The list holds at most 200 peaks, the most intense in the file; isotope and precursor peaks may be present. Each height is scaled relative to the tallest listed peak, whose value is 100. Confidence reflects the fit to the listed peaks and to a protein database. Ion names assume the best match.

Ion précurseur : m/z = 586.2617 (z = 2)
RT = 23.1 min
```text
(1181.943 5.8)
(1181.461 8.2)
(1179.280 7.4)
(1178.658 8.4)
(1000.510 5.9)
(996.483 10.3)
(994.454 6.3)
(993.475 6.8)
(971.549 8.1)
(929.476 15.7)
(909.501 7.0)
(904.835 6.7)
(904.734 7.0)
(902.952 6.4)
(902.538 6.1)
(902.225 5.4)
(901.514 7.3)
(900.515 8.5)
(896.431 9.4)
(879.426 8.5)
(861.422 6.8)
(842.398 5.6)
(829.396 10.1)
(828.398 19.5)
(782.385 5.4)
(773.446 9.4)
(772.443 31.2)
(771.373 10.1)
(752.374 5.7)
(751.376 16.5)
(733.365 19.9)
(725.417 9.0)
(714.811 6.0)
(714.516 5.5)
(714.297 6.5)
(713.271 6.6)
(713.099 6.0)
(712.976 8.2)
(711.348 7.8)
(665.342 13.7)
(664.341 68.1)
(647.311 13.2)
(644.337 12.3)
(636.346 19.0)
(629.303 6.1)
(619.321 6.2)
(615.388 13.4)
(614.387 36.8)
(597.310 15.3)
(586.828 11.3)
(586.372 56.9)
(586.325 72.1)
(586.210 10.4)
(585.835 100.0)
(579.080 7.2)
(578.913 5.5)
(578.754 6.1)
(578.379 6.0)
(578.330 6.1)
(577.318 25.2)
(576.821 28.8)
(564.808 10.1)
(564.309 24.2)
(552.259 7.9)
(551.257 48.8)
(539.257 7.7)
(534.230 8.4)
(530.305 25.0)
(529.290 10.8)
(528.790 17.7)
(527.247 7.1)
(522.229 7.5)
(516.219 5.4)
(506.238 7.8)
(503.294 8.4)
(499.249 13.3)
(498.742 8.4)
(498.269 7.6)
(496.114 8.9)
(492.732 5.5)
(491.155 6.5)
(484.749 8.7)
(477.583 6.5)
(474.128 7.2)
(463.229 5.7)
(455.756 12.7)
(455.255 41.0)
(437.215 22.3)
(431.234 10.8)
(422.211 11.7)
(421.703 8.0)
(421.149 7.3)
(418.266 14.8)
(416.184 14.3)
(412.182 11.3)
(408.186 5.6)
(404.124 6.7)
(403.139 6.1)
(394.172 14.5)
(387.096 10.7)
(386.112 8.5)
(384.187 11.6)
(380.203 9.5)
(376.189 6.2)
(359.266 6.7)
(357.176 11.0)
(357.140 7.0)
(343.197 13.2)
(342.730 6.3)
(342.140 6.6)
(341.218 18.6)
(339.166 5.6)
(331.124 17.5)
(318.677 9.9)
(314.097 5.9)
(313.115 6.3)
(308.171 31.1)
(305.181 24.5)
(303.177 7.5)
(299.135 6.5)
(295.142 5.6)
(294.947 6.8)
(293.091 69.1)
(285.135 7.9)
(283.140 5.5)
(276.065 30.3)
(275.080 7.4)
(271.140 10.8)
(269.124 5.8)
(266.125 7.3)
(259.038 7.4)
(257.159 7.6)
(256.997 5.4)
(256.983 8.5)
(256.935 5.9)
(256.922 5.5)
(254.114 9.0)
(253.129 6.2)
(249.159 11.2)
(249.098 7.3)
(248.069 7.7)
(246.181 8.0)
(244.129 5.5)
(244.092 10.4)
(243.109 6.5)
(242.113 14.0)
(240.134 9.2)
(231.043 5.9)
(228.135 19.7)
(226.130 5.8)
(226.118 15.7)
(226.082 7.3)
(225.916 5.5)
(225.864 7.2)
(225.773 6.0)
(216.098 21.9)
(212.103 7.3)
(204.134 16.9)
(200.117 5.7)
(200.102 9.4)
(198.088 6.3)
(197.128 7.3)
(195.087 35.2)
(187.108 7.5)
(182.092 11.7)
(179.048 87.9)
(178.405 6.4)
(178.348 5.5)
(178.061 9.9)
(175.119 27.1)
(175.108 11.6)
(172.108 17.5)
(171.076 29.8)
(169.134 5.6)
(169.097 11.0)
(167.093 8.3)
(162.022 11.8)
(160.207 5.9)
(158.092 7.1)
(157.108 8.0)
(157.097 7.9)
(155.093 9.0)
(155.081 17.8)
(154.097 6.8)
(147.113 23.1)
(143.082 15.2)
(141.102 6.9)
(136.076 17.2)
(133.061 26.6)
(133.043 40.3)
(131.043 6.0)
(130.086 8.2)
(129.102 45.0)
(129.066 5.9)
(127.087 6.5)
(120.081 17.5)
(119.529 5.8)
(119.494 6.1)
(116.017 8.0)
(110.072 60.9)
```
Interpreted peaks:
y1+ +C[+57.0215] 179.048
y2+ +N 293.091
y3+ +Q 421.149
b2+ +GH 195.087
b3+ +L 308.171
b4+ +E 437.215
b5+ +N 551.257
b6+ +I 664.341
b7+ +S 751.376
b7++ 376.189
b8+ +Q 879.426
b9+ +N 993.475
y2-H2O+ 275.080
y2-NH3+ 276.065
y3-H2O+ 403.139
y3-NH3+ 404.124
y4-NH3+ 491.155
b5-NH3+ 534.230
b6-NH3+ 647.311
b7-H2O+ 733.365
b8-H2O+ 861.422
a2+ 167.093
a6+ 636.346
int(LEN-H2O) 339.166
int(LEN) 357.176
immonium H 110.072
immonium C(cam) 133.043
b5+ M+1 552.259
b6+ M+1 665.342
b7+ M+1 752.374
Candidates, best first: {"GHLENISQNC[+57.0215]": "99%"}
Elemental formula: C46H74N16O18S
Monoisotopic mass: 1170.5088 Da
Mass error: +0.1 ppm
Share of listed intensity explained: 26%
Bond coverage: 8 of 9
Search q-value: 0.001
Protein match: Aconitate hydratase, mitochondrial (A0A0F7SWH2)
Protein positions: 607-616
Termini: one end was not made by the enzyme
Order not fixed by the main ion series: G1-H2

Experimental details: Material from Phaffia rhodozyma was analysed. Conditions of this sample: strain: CBS 6938; material: cells; time: 12 h culture; extract: K-ε-GG ubiquitin remnant peptide enrichment. Protease: trypsin. Measured on Q Exactive HF-X (HCD).